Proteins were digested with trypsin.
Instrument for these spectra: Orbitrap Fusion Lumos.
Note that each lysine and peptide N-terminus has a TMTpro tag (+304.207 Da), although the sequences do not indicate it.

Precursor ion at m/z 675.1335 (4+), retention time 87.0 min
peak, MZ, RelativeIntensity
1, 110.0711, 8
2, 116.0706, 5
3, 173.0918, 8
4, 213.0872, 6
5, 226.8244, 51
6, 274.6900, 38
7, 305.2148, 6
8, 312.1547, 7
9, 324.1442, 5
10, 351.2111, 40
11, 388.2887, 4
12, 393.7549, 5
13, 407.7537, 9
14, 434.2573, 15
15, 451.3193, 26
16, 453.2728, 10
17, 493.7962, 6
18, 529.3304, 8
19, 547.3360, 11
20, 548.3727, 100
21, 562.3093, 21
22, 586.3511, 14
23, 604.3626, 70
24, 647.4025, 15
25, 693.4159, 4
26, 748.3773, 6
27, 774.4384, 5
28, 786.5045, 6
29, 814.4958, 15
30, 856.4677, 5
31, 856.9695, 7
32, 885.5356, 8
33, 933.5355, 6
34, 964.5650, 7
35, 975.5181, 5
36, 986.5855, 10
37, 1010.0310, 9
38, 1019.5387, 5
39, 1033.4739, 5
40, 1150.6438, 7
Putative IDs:
#1 EIGPLATPDVLHWTDSLPK [99%]
Modified residues: only the fixed ones
Chemical formula: C112[13C]14H199N25[15N]4O35
Error: +0.5 ppm
Bonds covered: 11 of 18
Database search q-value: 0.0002
Precursor neutral mass: 2696.505 Da
Matched peaks: 548.3727 is y2; 604.3626 is b3; 274.6900 is y2^2; 451.3193 is y1; 434.2573 is b1; 814.4958 is b5; 586.3511 is b3-18; 547.3360 is b2; 986.5855 is b7; 1010.0310 is b16-18^2; 529.3304 is b2-18; 110.0711 is immonium H; 885.5356 is b6; 173.0918 is int. AT; 312.1547 is int. PDV; 856.9695 is y12^2 13C; 1150.6438 is y7; 964.5650 is y6; 305.2148 is cleaved tag; 748.3773 is int. PDVLHW; 213.0872 is int. PD; 786.5045 is a5; 324.1442 is int. HW; 856.4677 is y12^2; 975.5181 is b15^2; 774.4384 is b12^2